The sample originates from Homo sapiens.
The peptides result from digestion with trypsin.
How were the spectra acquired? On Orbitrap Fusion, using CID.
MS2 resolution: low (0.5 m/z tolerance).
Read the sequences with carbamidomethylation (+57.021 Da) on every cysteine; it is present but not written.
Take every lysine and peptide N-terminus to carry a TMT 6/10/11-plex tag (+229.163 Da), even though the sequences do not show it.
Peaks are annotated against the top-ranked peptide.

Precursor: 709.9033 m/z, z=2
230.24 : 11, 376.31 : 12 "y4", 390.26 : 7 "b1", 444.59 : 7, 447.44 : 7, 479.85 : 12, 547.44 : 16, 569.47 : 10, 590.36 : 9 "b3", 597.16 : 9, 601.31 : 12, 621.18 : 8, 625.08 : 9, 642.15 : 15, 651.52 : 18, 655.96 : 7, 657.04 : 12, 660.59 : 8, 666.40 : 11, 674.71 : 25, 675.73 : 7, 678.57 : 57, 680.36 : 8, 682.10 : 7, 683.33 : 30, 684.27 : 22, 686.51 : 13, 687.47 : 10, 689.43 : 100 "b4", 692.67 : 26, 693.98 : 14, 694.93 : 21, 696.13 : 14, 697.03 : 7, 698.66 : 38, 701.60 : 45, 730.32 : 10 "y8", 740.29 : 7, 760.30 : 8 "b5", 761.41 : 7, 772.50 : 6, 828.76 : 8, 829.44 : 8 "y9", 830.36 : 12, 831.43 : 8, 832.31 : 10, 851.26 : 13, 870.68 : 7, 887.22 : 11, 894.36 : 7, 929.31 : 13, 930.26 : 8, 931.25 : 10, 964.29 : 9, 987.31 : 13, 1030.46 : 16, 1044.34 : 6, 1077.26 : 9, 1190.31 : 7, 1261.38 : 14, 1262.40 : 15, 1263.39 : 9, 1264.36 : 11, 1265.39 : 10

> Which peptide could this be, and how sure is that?
CTVVAAVLGSGR 0.99

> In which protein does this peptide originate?
NLR family member X1 (NLRX1, Q86UT6), residues 713 to 724.

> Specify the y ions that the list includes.
y4, y8 and y9.

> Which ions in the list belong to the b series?
b1, b3, b4 and b5.

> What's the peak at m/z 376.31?
m/z 376.31, ion y4, the last 4 residues (GSGR), charge 1+.